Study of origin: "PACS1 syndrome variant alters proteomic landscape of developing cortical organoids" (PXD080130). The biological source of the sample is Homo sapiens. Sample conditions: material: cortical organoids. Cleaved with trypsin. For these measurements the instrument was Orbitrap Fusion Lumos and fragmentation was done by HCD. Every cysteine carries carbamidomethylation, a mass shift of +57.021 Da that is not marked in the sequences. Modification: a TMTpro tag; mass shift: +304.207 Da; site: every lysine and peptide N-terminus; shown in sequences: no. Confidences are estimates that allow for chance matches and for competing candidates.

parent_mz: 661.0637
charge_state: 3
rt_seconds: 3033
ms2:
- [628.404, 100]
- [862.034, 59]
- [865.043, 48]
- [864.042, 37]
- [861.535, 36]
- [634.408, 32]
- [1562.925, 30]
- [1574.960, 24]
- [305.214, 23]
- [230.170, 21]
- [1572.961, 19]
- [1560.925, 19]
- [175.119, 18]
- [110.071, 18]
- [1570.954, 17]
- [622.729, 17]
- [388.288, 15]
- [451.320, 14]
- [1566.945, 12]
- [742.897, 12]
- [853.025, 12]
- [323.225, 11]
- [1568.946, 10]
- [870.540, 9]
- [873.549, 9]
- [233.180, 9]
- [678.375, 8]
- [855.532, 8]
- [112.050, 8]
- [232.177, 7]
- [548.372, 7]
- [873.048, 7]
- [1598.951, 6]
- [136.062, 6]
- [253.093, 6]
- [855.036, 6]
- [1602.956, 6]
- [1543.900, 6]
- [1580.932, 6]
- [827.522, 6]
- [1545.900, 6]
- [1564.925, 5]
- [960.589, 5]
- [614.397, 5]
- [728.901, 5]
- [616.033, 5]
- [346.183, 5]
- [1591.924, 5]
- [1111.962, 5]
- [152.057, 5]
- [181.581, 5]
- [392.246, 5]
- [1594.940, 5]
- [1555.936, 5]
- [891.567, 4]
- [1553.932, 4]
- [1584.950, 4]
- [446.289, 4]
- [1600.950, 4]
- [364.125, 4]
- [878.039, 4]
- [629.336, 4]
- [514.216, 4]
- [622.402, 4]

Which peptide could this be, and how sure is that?
#1 SKVS[Phospho]LKGNR [98%]

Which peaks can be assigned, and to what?
175.119 y1
305.214 intact tag
346.183 y3
392.246 b1
446.289 y5(2+)
628.404 precursor-98(3+)
891.567 y5
960.589 y6-98

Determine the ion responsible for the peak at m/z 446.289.
The ion observed at m/z 446.289 is y5(2+). It represents the last 5 residues (LKGNR), charge 2+.

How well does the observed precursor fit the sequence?
Computed m/z 661.0640, giving -0.5 ppm error.

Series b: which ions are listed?
b1.